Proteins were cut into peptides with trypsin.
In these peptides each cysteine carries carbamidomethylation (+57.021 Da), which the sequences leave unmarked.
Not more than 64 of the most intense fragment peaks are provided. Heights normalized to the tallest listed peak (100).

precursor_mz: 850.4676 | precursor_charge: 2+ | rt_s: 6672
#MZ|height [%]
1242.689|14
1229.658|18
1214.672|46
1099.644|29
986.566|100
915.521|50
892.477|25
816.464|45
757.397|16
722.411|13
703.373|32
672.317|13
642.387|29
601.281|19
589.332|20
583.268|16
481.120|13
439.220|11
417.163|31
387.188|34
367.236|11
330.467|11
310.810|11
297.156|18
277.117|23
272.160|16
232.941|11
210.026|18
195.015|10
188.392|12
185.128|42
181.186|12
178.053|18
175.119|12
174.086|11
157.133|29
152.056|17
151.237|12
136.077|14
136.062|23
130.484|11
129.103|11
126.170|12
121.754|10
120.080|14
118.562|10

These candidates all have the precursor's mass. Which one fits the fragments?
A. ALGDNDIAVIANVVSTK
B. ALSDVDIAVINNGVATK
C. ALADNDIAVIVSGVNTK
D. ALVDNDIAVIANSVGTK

Choice B, ALSDVDIAVINNGVATK.

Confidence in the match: 99%
Peaks accounted for: y1-H2O at 129.103, a2 at 157.133, b2 at 185.128, b3 at 272.160, b4 at 387.188, internal SDVD at 417.163, b6-H2O at 583.268, y6 at 589.332, b6 at 601.281, y7 at 703.373, y8 at 816.464, y9 at 915.521, y10 at 986.566, y11 at 1099.644, y12 at 1214.672